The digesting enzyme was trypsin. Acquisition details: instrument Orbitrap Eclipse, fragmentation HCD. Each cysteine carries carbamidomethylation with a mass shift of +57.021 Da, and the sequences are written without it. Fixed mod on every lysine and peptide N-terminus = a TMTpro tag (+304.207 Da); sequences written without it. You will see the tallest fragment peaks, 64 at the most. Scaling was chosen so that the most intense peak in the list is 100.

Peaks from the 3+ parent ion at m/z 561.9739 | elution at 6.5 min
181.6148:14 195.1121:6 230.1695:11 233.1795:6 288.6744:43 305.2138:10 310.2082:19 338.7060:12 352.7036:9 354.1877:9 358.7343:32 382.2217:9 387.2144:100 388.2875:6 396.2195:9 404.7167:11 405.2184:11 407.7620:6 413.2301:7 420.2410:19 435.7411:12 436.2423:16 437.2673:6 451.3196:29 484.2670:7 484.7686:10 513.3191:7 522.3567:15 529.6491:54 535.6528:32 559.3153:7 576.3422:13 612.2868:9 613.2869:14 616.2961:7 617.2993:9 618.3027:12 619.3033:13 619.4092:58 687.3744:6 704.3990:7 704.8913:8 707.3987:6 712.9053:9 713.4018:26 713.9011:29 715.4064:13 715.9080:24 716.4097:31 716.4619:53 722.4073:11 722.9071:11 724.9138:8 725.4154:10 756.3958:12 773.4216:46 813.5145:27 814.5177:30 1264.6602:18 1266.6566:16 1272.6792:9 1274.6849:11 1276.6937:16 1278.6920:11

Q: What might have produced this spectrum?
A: DRQS[+79.9663]PPPAK, probability 99%

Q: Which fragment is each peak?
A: b4-H3PO4++ at 387.2144, y3 at 619.4092, y4 at 716.4619, b4-H3PO4 at 773.4216, b2++ at 288.6744, y4++ at 358.7343, y1 at 451.3196, y5 at 813.5145, y3++ at 310.2082, b1 at 420.2410, y2 at 522.3567, b2 at 576.3422, b5-H3PO4++ at 435.7411, intact tag at 305.2138, b8++ at 617.2993, b3++ at 352.7036, b3 at 704.3990, b6-H3PO4++ at 484.2670, b2-NH3 at 559.3153, int. PP at 195.1121, b3-NH3 at 687.3744

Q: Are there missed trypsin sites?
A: Count: 1. Location: after R2.